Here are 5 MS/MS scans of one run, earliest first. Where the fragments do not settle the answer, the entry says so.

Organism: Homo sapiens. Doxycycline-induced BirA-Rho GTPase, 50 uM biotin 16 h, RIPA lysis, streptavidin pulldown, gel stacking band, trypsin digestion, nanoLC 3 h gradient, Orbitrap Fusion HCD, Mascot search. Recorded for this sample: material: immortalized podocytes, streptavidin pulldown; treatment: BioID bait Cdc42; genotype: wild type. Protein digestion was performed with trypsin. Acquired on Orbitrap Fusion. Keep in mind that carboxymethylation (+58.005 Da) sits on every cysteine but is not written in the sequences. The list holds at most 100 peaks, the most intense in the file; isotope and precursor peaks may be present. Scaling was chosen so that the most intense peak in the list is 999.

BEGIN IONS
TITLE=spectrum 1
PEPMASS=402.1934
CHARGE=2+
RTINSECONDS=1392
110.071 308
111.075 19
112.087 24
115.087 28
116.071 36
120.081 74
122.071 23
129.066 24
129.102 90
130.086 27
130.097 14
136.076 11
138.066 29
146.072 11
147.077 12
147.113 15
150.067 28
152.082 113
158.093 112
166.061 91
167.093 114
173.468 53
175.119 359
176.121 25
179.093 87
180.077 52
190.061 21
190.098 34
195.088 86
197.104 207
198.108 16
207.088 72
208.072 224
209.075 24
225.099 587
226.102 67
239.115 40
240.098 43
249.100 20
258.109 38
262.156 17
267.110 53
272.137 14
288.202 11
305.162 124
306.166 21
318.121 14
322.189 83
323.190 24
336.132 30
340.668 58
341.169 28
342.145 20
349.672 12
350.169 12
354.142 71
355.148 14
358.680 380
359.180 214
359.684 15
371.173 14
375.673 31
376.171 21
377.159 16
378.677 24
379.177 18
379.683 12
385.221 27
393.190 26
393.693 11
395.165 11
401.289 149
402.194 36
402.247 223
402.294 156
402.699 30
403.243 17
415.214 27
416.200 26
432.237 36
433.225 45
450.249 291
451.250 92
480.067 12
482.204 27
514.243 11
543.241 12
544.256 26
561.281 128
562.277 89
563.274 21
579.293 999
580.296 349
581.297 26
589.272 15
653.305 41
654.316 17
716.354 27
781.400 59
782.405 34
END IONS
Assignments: nothing assigned
Rank 1: not identified

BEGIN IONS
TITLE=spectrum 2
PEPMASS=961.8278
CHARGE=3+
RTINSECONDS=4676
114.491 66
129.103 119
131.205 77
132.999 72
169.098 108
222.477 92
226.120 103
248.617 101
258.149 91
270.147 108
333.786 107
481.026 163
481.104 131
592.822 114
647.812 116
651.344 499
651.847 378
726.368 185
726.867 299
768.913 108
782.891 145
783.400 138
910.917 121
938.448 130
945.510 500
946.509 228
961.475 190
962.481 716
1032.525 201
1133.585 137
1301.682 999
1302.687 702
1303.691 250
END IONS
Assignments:
y(9): 945.510
y(11) +TS: 1133.585
y(13) +PA: 1301.682
y(13)^2: 651.344
y(1)-H2O: 129.103
y(5)-NH3^2: 258.149
b(15)-H2O^2: 726.368
int(PA): 169.098
int(PQ): 226.120
int(PAT): 270.147
y(13)^2 isotope: 651.847
b(15)-H2O^2 isotope: 726.867
y(9) isotope: 946.509
y(13) isotope: 1302.687
y(13) 2nd isotope: 1303.691
Rank 1: KQEGPATQVDSAVGTLPATSPQSTSVQAK - 60%

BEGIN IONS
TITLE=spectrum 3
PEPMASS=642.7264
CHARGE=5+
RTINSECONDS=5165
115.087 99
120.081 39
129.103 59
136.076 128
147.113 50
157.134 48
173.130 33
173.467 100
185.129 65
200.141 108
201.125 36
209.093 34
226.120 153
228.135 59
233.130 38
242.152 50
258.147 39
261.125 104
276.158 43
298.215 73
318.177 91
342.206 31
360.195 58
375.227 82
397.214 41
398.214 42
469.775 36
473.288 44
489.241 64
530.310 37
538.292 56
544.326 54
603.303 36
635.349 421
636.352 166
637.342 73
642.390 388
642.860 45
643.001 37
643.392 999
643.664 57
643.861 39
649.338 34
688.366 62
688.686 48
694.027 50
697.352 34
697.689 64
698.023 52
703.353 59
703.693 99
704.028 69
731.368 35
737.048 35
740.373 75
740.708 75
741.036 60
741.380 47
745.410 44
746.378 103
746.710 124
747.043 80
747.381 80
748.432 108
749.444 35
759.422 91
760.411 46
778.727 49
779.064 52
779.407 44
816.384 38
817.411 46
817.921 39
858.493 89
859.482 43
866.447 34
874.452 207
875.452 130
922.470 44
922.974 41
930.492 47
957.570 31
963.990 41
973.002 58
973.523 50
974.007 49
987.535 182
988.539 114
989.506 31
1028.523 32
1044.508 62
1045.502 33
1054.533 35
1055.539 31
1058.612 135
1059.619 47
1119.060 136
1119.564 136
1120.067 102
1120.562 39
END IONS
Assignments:
y(1) +K: 147.113
y(2) +E: 276.158
y(3) +V: 375.227
y(4) +Y: 538.292
y(5) +P: 635.349
y(5)^2: 318.177
y(6) +L: 748.432
y(8) +PQ: 973.523
y(17)^3: 688.366
b(2) +[Gln->pyro-Glu]-QP: 209.093
b(6): 603.303
b(17)^2: 922.470
b(18)^2 +T: 973.002
b(19)^2 +Y: 1054.533
b(19)^3: 703.353
b(20)^2 +E: 1119.060
b(20)^3: 746.378
b(21)^3 +P: 778.727
y(1)-H2O: 129.103
y(2)-H2O: 258.147
y(7)-H2O: 858.493
b(18)-H2O^2: 963.990
int(PYV): 360.195
int(PYVE): 489.241
immonium Y: 136.076
y(5) isotope: 636.352
b(19)^3 isotope: 703.693
b(19)^3 2nd isotope: 704.028
b(20)^3 isotope: 746.710
b(20)^3 2nd isotope: 747.043
b(20)^3 3rd isotope: 747.381
b(21)^3 isotope: 779.064
b(17)^2 isotope: 922.974
b(20)^2 isotope: 1119.564
b(20)^2 2nd isotope: 1120.067
b(20)^2 3rd isotope: 1120.562
Rank 1: [Gln->pyro-Glu]-QPAVSHPGHRPDKEPNLTYEPQLPYVEK - 99%

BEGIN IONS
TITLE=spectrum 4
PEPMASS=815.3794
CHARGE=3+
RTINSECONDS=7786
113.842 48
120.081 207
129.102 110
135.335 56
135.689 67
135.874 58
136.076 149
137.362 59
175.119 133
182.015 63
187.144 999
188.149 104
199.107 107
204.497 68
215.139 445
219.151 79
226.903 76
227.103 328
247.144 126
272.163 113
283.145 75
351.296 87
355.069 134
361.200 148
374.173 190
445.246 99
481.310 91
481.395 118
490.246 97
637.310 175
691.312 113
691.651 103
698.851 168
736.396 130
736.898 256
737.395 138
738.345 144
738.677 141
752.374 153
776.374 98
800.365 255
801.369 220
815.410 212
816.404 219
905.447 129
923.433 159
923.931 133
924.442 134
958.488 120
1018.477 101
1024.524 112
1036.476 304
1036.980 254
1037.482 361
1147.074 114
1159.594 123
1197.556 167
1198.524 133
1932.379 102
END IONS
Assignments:
y(1) +R: 175.119
y(2) +W: 361.200
y(3) +E: 490.246
y(4) +F: 637.310
y(5) +Y: 800.365
y(14)^2: 923.433
y(16)^2 +PE: 1036.476
b(2) +TL: 215.139
b(3) +G: 272.163
y(7)-H2O: 1018.477
a(2): 187.144
int(TP): 199.107
int(FV-CO): 219.151
int(PE): 227.103
int(FV): 247.144
int(PEF): 374.173
immonium F: 120.081
immonium Y: 136.076
a(2) isotope: 188.149
y(5) isotope: 801.369
y(14)^2 isotope: 923.931
y(16)^2 isotope: 1036.980
y(16)^2 2nd isotope: 1037.482
Rank 1: TLGTPEFVTATECVHYFEWR - 90%

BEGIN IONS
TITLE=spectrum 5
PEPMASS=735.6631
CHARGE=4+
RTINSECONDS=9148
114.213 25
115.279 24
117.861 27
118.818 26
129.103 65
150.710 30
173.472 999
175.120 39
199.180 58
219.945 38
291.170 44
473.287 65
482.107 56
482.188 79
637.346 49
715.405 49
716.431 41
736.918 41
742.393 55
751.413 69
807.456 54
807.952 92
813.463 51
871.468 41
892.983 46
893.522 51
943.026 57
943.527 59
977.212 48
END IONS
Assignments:
y(1) +R: 175.120
y(4) +NAI: 473.287
y(6) +EL: 715.405
y(11)^2: 637.346
y(14)^2 +IQV: 807.456
y(17)^2 +TGL: 943.026
b(7): 813.463
y(13)-NH3^2: 742.393
y(14)^2 isotope: 807.952
y(17)^2 isotope: 943.527
Rank 1: LKTVEELLETGLIQVATKEEELNAIR - 90%